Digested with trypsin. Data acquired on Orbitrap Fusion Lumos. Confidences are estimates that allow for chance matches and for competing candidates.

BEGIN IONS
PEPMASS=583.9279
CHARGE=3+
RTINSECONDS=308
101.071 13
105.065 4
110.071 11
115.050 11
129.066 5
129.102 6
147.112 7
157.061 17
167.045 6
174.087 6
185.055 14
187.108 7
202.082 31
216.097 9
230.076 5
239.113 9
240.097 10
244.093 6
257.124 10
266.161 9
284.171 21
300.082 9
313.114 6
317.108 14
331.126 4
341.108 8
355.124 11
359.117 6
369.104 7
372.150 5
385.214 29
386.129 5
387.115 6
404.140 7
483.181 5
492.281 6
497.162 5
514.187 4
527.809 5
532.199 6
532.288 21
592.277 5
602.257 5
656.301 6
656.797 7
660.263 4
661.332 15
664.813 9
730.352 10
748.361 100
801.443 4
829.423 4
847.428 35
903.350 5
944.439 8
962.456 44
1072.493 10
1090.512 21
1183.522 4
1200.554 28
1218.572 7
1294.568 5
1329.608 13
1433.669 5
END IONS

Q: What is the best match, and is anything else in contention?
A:
1. SNDSQQQDVSEFTHK, almost certain, 99%

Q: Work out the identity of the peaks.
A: y6+ 748.361, y8+ 962.456, y7+ 847.428, b2+ 202.082, y3+ 385.214, y10-H2O+ 1200.554, y4+ 532.288, y9+ 1090.512, y2+ 284.171, y5+ 661.332, b2-NH3+ 185.055, b3+ 317.108, Q immonium 101.071, y11-NH3+ 1329.608, H immonium 110.071, internal-QQ 257.124, y6-H2O+ 730.352, y2-H2O+ 266.161, b3-NH3+ 300.082, y11-H2O++ 664.813, internal-TH 239.113, internal-SQ 216.097, y8-H2O+ 944.439, y1+ 147.112, internal-VS 187.108, y10+ 1218.572, b4+ 404.140, internal-DSQ-H2O 313.114, a2+ 174.087, b5+ 532.199, internal-QD 244.093, b4-NH3+ 387.115, y1-H2O+ 129.102, internal-QQD 372.150, y12+ 1433.669, internal-ND 230.076, b4-H2O+ 386.129, b8+ 903.350, y7-H2O+ 829.423, b6+ 660.263, internal-DSQ 331.126, b5-H2O+ 514.187